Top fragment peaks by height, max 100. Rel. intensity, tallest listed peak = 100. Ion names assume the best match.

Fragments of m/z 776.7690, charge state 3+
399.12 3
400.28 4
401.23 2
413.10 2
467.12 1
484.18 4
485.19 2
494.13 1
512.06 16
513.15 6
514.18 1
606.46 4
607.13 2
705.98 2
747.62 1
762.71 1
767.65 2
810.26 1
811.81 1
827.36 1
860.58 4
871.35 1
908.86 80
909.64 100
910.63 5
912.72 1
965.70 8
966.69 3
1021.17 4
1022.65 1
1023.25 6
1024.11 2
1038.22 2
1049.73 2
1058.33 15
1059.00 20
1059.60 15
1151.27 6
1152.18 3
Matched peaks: 399.12 (b4), 484.18 (a5), 512.06 (b5), 513.15 (b5 13C), 606.46 (y16^3), 860.58 (y15^2), 908.86 (y16^2), 965.70 (y17^2), 1021.17 (b19^2), 1023.25 (y18^2), 1059.00 (y19^2)
Candidate peptides:
1) IVADIPPGLPSELLEQRPDIR | probable, 90%
Molecular formula: C104H174N28O32 | Calculated mass: 2327.2849 Da | Error: +0.1 ppm | Matched intensity: 46% | Bonds covered: 6 of 20 | Order taken from the database: I1-V2, P7-D19, I20-R21

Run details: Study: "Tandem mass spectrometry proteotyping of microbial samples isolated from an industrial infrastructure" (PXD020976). Digestion protease: trypsin. Note that the instrument was LTQ Orbitrap. Fragment tolerance: 0.5 m/z.